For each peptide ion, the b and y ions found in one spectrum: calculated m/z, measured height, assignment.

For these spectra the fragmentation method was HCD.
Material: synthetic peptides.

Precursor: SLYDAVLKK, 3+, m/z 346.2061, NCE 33
| 147.113 | 63 | (y1)
| 201.123 | 26 | (b2)
| 275.208 | 100 | (y2)
| 279.702 | 5 | (y5^2)
| 388.292 | 69 | (y3)
| 418.747 | 4 | (y7^2)
| 487.360 | 28 | (y4)
| 558.397 | 64 | (y5)
| 673.424 | 83 | (y6)
| 836.488 | 6 | (y7)

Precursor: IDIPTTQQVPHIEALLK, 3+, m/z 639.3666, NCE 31
| 147.113 | 15 | (y1)
| 187.144 | 6 | (y3^2)
| 229.118 | 41 | (b2)
| 260.197 | 8 | (y2)
| 342.202 | 10 | (b3)
| 373.281 | 3 | (y3)
| 444.318 | 3 | (y4)
| 460.782 | 7 | (y8^2)
| 540.303 | 3 | (b5)
| 573.361 | 5 | (y5)
| 638.375 | 2 | (y11^2)
| 686.445 | 4 | (y6)
| 688.898 | 18 | (y12^2)
| 739.422 | 13 | (y13^2)
| 787.949 | 100 | (y14^2)
| 823.504 | 3 | (y7)
| 844.491 | 8 | (y15^2)
| 902.004 | 4 | (y16^2)
| 920.556 | 50 | (y8)
| 1019.625 | 8 | (y9)
| 1147.683 | 5 | (y10)

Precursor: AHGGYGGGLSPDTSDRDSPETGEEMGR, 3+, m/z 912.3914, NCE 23
| 209.103 | 99 | (b2)
| 266.125 | 16 | (b3)
| 323.146 | 9 | (b4)
| 363.181 | 4 | (y3)
| 486.210 | 22 | (b5)
| 543.231 | 5 | (b6)
| 682.299 | 10 | (y12^2)
| 770.358 | 6 | (b9)
| 822.356 | 11 | (b17^2)
| 833.852 | 31 | (y15^2)
| 857.390 | 7 | (b10)
| 865.872 | 3 | (b18^2)
| 939.892 | 12 | (y17^2)
| 983.408 | 15 | (y18^2)
| 1039.950 | 4 | (y19^2)
| 1068.461 | 8 | (y20^2)
| 1069.470 | 9 | (b12)
| 1092.463 | 9 | (y10)
| 1096.972 | 11 | (y21^2)
| 1125.482 | 33 | (y22^2)
| 1207.014 | 8 | (y23^2)
| 1207.490 | 12 | (y11)
| 1235.525 | 15 | (y24^2)
| 1264.036 | 100 | (y25^2)

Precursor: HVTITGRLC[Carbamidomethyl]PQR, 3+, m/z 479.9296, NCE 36
| 175.119 | 29 | (y1)
| 237.135 | 30 | (b2)
| 338.182 | 2 | (b3)
| 400.230 | 13 | (y3)
| 494.261 | 8 | (y8^2)
| 550.803 | 10 | (y9^2)
| 560.261 | 5 | (y4)
| 601.327 | 100 | (y10^2)
| 650.861 | 58 | (y11^2)
| 673.345 | 12 | (y5)

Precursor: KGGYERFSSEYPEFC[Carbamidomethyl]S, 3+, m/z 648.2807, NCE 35
| 106.050 | 22 | (y1)
| 136.074 | 48 | (immonium Y)
| 186.124 | 2 | (b2)
| 266.081 | 70 | (y2)
| 346.180 | 6 | (b6^2)
| 413.149 | 7 | (y3)
| 506.746 | 5 | (b9^2)
| 571.267 | 52 | (b10^2)
| 652.799 | 100 | (b11^2)
| 691.352 | 3 | (b6)
| 701.325 | 32 | (b12^2)
| 765.847 | 83 | (b13^2)
| 838.421 | 3 | (b7)
| 839.381 | 9 | (b14^2)
| 925.453 | 4 | (b8)
| 1141.527 | 37 | (b10)
| 1304.591 | 30 | (b11)
| 1530.686 | 3 | (b13)

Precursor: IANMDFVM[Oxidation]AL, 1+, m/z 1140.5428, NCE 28
| 299.171 | 44 | (b3)
| 350.174 | 100 | (y3)
| 449.243 | 46 | (y4)
| 545.239 | 62 | (b5)
| 596.311 | 27 | (y5)
| 692.307 | 92 | (b6)
| 791.376 | 72 | (b7)
| 938.411 | 67 | (b8)
| 1009.448 | 27 | (b9)

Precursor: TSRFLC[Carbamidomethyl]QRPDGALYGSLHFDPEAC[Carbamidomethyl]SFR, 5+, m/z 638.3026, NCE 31
| 175.119 | 10 | (y1)
| 189.087 | 1 | (b2)
| 285.129 | 11 | (y4^2)
| 320.647 | 4 | (y5^2)
| 322.187 | 8 | (y2)
| 409.219 | 43 | (y3)
| 433.695 | 4 | (y7^2)
| 525.269 | 3 | (b8^2)
| 569.250 | 56 | (y4)
| 600.279 | 3 | (y15^3)
| 605.341 | 1 | (b5)
| 631.309 | 26 | (b10^2)
| 633.272 | 8 | (y10^2)
| 640.287 | 54 | (y5)
| 659.820 | 22 | (b11^2)
| 687.343 | 13 | (b18^3)
| 695.338 | 78 | (b12^2)
| 733.330 | 3 | (y12^2)
| 736.365 | 6 | (b19^3)
| 751.880 | 74 | (b13^2)
| 761.841 | 20 | (y13^2)
| 774.708 | 100 | (b20^3)
| 807.059 | 6 | (b21^3)
| 833.412 | 5 | (b14^2)
| 843.372 | 13 | (y14^2)
| 850.073 | 26 | (b22^3)
| 861.923 | 3 | (b15^2)
| 866.383 | 19 | (y7)
| 873.752 | 4 | (b23^3)
| 899.914 | 2 | (y15^2)
| 905.439 | 5 | (b16^2)
| 961.981 | 21 | (b17^2)
| 981.409 | 6 | (y8)
| 1030.510 | 4 | (b18^2)
| 1128.478 | 7 | (y9)
| 1161.558 | 7 | (b20^2)
| 1265.537 | 1 | (y10)

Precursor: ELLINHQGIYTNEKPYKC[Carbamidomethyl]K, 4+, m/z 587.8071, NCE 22
| 147.113 | 1 | (y1)
| 243.134 | 7 | (b2)
| 307.143 | 1 | (y2)
| 348.181 | 1 | (y5^2)
| 356.218 | 1 | (b3)
| 389.866 | 1 | (y9^3)
| 412.228 | 1 | (y6^2)
| 444.220 | 6 | (y10^3)
| 481.915 | 1 | (y11^3)
| 533.771 | 2 | (y8^2)
| 543.608 | 1 | (y13^3)
| 584.295 | 9 | (y9^2)
| 589.294 | 8 | (y14^3)
| 627.309 | 100 | (y15^3)
| 665.004 | 74 | (y16^3)
| 665.827 | 30 | (y10^2)
| 695.354 | 3 | (y5)
| 702.698 | 51 | (y17^3)
| 722.369 | 2 | (y11^2)
| 740.393 | 3 | (y18^3)
| 750.879 | 6 | (y12^2)
| 763.386 | 1 | (b13^2)
| 814.909 | 3 | (y13^2)
| 883.438 | 1 | (y14^2)
| 940.460 | 1 | (y15^2)

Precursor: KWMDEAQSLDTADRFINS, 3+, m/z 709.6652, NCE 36
| 106.050 | 56 | (y1)
| 220.093 | 100 | (y2)
| 345.649 | 8 | (b5^2)
| 381.168 | 27 | (b6^2)
| 446.222 | 32 | (b3)
| 488.713 | 23 | (b8^2)
| 561.249 | 38 | (b4)
| 636.346 | 30 | (y5)
| 690.292 | 51 | (b5)
| 751.373 | 57 | (y6)
| 761.329 | 69 | (b6)
| 822.410 | 66 | (y7)
| 824.375 | 45 | (b14^2)
| 889.387 | 48 | (b7)
| 897.909 | 35 | (b15^2)
| 923.458 | 60 | (y8)
| 976.419 | 51 | (b8)
| 1038.485 | 82 | (y9)
| 1151.569 | 12 | (y10)
| 1204.530 | 13 | (b10)
| 1238.601 | 14 | (y11)

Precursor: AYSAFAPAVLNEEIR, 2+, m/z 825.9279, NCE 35
| 175.119 | 11 | (y1)
| 235.108 | 19 | (b2)
| 288.203 | 15 | (y2)
| 322.140 | 18 | (b3)
| 393.177 | 5 | (b4)
| 417.246 | 6 | (y3)
| 520.790 | 8 | (y9^2)
| 540.245 | 3 | (b5)
| 546.288 | 2 | (y4)
| 556.309 | 1 | (y10^2)
| 611.282 | 1 | (b6)
| 660.331 | 7 | (y5)
| 708.335 | 1 | (b7)
| 773.415 | 11 | (y6)
| 779.372 | 1 | (b8)
| 872.484 | 7 | (y7)
| 943.521 | 6 | (y8)
| 1040.573 | 100 | (y9)
| 1111.611 | 28 | (y10)
| 1258.679 | 15 | (y11)
| 1329.716 | 3 | (y12)
| 1416.748 | 5 | (y13)

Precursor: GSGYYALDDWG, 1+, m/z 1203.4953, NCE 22
| 262.119 | 3 | (y2)
| 365.146 | 2 | (b4)
| 377.146 | 3 | (y3)
| 492.173 | 2 | (y4)
| 528.209 | 10 | (b5)
| 599.246 | 26 | (b6)
| 605.257 | 21 | (y5)
| 676.294 | 32 | (y6)
| 712.330 | 49 | (b7)
| 827.357 | 39 | (b8)
| 839.357 | 23 | (y7)
| 942.384 | 64 | (b9)
| 1002.420 | 3 | (y8)
| 1059.442 | 6 | (y9)
| 1128.463 | 100 | (b10)